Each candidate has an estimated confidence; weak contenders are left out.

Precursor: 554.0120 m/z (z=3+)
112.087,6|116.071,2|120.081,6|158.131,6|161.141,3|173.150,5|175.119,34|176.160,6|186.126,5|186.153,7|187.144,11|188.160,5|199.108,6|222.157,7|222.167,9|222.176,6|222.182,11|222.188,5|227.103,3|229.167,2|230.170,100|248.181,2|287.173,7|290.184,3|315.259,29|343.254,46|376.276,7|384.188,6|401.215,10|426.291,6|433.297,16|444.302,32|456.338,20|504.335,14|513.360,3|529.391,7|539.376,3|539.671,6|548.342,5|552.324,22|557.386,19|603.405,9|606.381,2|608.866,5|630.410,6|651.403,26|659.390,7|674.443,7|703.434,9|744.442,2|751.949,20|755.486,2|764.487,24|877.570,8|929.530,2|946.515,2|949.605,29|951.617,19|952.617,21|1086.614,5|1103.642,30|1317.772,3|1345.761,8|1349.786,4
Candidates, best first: {"[TMT6plex]-ITIPTFK[TMT6plex]PER": "99%"}
Modified residues: a TMT 6/10/11-plex tag on the N-terminus and a TMT 6/10/11-plex tag on K7 | Chemical formula: C72[13C]8H132N16[15N]2O19 | Source protein: Titin (Ttn, A2ASS6) | Location: 2065-2074 | Taxon: Mus musculus
Explained peaks:
- 175.119: y1
- 401.215: y3
- 1103.642: y7
- 552.324: y7^2
- 608.866: y8^2
- 1317.772: y9
- 659.390: y9^2
- 343.254: b1
- 444.302: b2
- 557.386: b3
- 755.486: b5
- 630.410: b7^2
- 384.188: y3-NH3
- 1086.614: y7-NH3
- 426.291: b2-H2O
- 539.376: b3-H2O
- 315.259: a1
- 529.391: a3
- 548.342: parent-NH3^3
- 606.381: internal TFK[TMT6plex]
- 703.434: internal PTFK[TMT6plex]
- 929.530: internal PTFK[TMT6plex]PE
- 112.087: immonium R-NH3
- 120.081: immonium F
- 230.170: whole tag

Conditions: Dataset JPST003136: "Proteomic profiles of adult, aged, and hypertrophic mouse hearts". Species: Mus musculus. Sample details: strain: C57BL/6J; material: heart left ventricle. Digestion was done with trypsin. MS instrument: Q Exactive | fragmentation: HCD.